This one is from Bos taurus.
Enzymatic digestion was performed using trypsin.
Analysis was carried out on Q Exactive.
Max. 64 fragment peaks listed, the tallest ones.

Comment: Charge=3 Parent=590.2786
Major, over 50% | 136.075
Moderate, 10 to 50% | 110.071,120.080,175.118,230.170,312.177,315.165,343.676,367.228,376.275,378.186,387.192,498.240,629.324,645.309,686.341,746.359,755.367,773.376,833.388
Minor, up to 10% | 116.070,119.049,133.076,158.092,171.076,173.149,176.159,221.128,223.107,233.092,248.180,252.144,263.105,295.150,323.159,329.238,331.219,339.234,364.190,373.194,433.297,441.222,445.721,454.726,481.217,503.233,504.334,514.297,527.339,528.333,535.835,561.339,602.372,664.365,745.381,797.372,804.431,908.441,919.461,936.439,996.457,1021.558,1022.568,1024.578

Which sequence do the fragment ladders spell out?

From precursor m/z 590.2786 and charge 3+, the neutral mass comes to 1767.814 Da.

From the C-terminus, the y series, with water plus one proton (19.018) as its origin:
y1 175.118: +156.100 = R
y2 312.177: +137.059 = H
y3 441.222: +129.045 = E
y4 498.240: +57.018 = G
y5 645.309: +147.069 = F
y6 746.359: +101.050 = T
y7 833.388: +87.029 = S
y8 996.457: +163.069 = Y
The gap from the last y ion to the whole peptide (MH+) is 772.36, which corresponds to residues left unassigned

b series, N-terminal end first, starting from the mass of a proton (1.007):
b1 367.228: +366.221 = H with the terminal +229.16
b2 514.297: +147.069 = F
b3 629.324: +115.027 = D
b4 686.341: +57.017 = G
b5 773.376: +87.035 = S
b6 936.439: +163.063 = Y

The match is [TMT6plex]-HFDGSYSTFGEHR (calculated mass 1767.817 Da).

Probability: 99%
Interpreted peaks:
- immonium H, 110.071
- immonium F, 120.080
- immonium Y, 136.075
- y1-NH3, 158.092
- y1, 175.118
- tag ion, 230.170
- y2-NH3, 295.150
- y2, 312.177
- b3++, 315.165
- y5++, 323.159
- a1, 339.234
- b4++, 343.676
- b1, 367.228
- b5-H2O++, 378.186
- b5++, 387.192
- y3, 441.222
- y4-NH3, 481.217
- y4, 498.240
- b7-H2O++, 503.233
- b2, 514.297
- b3, 629.324
- y5, 645.309
- b4, 686.341
- a5, 745.381
- y6, 746.359
- b5-H2O, 755.367
- b5, 773.376
- y7, 833.388
- a6, 908.441
- b6, 936.439
- y8, 996.457